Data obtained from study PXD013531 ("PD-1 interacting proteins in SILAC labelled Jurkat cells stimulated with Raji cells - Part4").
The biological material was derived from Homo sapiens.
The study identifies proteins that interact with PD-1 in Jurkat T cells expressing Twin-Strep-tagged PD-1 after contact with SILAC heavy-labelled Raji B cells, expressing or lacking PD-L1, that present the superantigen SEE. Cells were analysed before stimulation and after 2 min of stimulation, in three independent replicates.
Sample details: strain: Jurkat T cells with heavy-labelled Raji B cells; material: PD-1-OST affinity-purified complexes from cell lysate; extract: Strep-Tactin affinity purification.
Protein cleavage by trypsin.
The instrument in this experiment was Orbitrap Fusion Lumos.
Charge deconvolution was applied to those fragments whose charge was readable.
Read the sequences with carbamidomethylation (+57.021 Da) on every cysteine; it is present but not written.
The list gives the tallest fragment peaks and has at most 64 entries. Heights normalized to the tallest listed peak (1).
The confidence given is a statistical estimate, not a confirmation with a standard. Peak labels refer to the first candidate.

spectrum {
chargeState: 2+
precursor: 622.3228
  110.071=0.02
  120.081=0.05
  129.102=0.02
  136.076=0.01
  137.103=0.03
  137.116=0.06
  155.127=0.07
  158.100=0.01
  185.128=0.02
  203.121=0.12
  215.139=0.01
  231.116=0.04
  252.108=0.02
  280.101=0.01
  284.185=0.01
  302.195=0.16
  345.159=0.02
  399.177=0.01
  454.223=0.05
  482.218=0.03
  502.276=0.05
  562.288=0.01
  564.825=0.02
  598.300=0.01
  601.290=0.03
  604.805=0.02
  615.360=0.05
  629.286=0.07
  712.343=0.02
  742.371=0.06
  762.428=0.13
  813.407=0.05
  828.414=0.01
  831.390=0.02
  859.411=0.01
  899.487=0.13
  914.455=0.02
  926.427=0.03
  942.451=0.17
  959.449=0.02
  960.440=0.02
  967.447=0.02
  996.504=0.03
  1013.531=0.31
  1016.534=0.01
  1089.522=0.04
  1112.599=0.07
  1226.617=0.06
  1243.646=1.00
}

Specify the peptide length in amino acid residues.
10 residues long.

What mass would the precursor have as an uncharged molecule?
Taking the proton mass 1.00728 off the m/z and then multiplying by 2 gives 1242.631 Da.

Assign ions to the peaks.
110.071 [Imm-H] | 120.081 [Imm-F] | 137.116 [y1-H2O] | 155.127 [y1] | 185.128 [int(IA)] | 203.121 [a2] | 231.116 [b2] | 252.108 [int(NH)] | 284.185 [y2-H2O] | 302.195 [y2] | 345.159 [b3] | 399.177 [int(NHF)] | 454.223 [a4] | 482.218 [b4] | 502.276 [y4] | 601.290 [a5] | 615.360 [y5] | 629.286 [b5] | 742.371 [b6] | 762.428 [y6] | 813.407 [b7] | 899.487 [y7] | 914.455 [a8] | 942.451 [b8] | 996.504 [y8-NH3] | 1013.531 [y8] | 1089.522 [b9] | 1112.599 [y9] | 1243.646 [parent]

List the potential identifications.
MVNHFIAEFK[Label:13C(6)15N(2)] [very strong]

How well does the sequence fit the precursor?
Theoretical m/z 622.3228; mass error 0.0 ppm.

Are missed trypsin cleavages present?
No missed sites.

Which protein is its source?
Heat shock cognate 71 kDa protein (HSPA8, P11142), residues 237 to 246.